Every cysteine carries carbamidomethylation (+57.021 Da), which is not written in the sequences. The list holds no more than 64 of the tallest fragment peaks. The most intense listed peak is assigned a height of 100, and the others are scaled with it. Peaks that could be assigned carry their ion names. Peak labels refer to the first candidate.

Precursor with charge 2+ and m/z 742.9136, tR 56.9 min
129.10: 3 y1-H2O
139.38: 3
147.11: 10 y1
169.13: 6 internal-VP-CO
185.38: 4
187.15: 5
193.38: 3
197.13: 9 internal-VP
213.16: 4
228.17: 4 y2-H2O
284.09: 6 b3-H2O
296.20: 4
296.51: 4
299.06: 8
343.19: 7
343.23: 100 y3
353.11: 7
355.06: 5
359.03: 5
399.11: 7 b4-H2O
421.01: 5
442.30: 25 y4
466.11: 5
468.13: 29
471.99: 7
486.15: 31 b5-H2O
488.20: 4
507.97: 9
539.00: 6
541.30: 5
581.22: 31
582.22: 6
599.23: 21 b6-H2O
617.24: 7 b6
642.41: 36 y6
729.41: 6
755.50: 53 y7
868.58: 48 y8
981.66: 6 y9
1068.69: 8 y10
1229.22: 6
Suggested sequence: EGDDSLLITVVPVK (prob. 99%)
Modifications: none | Monoisotopic mass: 1483.8134 Da | Precursor mass error: -0.5 ppm | Explained intensity: 68% | Bonds covered: 8 of 13 | From protein: Nexilin (NEXN, Q0ZGT2) | Organism: Homo sapiens | Observed mass: 1483.813 Da

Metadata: Organism: Homo sapiens. The peptide ions were fragmented by HCD.